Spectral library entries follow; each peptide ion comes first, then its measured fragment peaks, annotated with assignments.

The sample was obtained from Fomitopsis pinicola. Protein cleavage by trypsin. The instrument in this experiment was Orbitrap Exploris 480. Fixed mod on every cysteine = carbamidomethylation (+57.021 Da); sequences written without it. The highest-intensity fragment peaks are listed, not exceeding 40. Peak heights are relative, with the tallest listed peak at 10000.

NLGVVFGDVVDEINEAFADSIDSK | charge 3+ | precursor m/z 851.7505
120.081 (2961) [immonium F] 129.103 (920) [y1-H2O] 136.076 (1083) 147.113 (584) [y1]
159.092 (802) 200.140 (2791) [a2] 215.103 (586) [internal DV] 216.100 (745) [internal NE-CO]
226.083 (698) [internal NE-H2O] 226.537 (10000) 226.569 (6338) 228.135 (4561) [b2]
234.145 (1862) [y2] 244.094 (1276) [internal NE] 245.078 (1578) [internal DE] 285.157 (3181) [b3]
315.132 (602) [internal NEA] 349.172 (1803) [y3] 356.229 (574) [a4] 367.200 (514) [b4-NH3]
384.223 (1836) [b4] 419.194 (639) [internal VFGD] 483.290 (1035) [b5] 549.291 (1812) [y5]
664.318 (1564) [y6] 735.353 (3203) [y7] 762.336 (596) 802.407 (715) [b8]
882.418 (3943) [y8] 887.480 (552) 901.476 (987) [b9] 902.493 (750)
953.455 (2314) [y9] 965.493 (664) 975.485 (684) 1064.509 (576) [y10-H2O]
1082.505 (522) [y10] 1115.588 (588) [b11] 1196.548 (2047) [y11] 1244.629 (1183) [b12]
Conf.: confident

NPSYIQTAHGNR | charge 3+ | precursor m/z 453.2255
120.081 (1511) 129.103 (8120) 130.087 (4461) 136.076 (8062) [immonium Y]
143.118 (1493) 147.113 (8521) 157.096 (1391) 173.130 (2313)
175.119 (3918) [y1] 185.941 (1865) 187.145 (1393) 212.103 (1625) [b2]
223.107 (1856) 226.540 (10000) 226.572 (3194) 242.125 (2174) [y4++]
249.160 (1586) 285.878 (2366) 319.095 (1587) 328.164 (1807) [y6++]
337.108 (1998) 346.182 (1544) [y3] 358.138 (2087) 359.695 (2098)
383.191 (1523) [y7-H2O++] 383.687 (3278) [y7-NH3++] 441.873 (1491) 445.246 (2700)
448.735 (1612) [y8++] 483.244 (2544) [y4] 484.251 (4696) 533.293 (2251)
554.276 (1957) [y5] 573.784 (1403) [y10++] 647.321 (6373) 655.329 (3159) [y6]
732.398 (3537) 760.395 (3744) 783.371 (1561) [y7] 815.331 (1473)
Conf.: confident

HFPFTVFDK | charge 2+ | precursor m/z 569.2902
120.080 (3372) [immonium F] 124.647 (649) 129.102 (2452) [y1-H2O] 130.086 (1145) [y1-NH3]
136.075 (1058) 147.112 (1637) [y1] 159.092 (1877) 160.079 (1327)
175.118 (1678) 212.119 (1100) 226.558 (10000) 245.129 (1458) [internal FP]
257.140 (9673) [a2] 262.142 (1350) [y2] 285.135 (6396) [b2] 328.165 (1345) [internal PFT-H2O]
346.176 (1790) [internal PFT] 376.966 (717) 409.210 (1766) [y3] 427.231 (1500) [y7++]
445.250 (875) 592.316 (843) [internal PFTVF] 603.351 (1479) 707.347 (836) [internal PFTVFD]
718.370 (1687) 842.888 (851) 853.441 (4539) [y7] 904.455 (1332)
Conf.: confident